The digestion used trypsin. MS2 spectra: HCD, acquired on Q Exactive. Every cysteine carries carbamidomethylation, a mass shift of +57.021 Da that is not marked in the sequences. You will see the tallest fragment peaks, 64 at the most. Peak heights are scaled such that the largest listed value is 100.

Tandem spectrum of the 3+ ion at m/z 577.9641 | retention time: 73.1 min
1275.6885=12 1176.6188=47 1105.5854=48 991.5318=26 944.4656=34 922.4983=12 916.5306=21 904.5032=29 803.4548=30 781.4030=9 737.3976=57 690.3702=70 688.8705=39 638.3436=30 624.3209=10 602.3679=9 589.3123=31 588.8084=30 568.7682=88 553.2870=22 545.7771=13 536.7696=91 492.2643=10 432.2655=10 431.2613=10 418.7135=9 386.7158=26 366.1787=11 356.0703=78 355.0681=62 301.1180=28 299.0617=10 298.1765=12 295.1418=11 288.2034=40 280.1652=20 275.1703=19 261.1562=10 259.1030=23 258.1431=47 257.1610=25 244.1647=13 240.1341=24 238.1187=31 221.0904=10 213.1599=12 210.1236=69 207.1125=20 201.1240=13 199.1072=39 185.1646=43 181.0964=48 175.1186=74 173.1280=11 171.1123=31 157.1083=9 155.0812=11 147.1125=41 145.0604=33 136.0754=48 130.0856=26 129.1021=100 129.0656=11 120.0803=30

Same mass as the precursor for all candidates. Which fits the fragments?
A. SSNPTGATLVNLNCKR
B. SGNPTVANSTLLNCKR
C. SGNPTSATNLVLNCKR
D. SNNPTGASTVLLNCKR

B

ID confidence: 0.99
Explained peaks:
145.06 b2
157.11 y1-H2O
175.12 y1
259.10 b3
280.17 internal PTV-H2O
298.18 internal PTV
553.29 y9++
588.81 y10++
589.31 y10++ 13C
638.34 y11++
688.87 y12++
690.37 y5
737.40 y13++
803.45 y6
904.50 y7
991.53 y8
1105.59 y9
1176.62 y10
1275.69 y11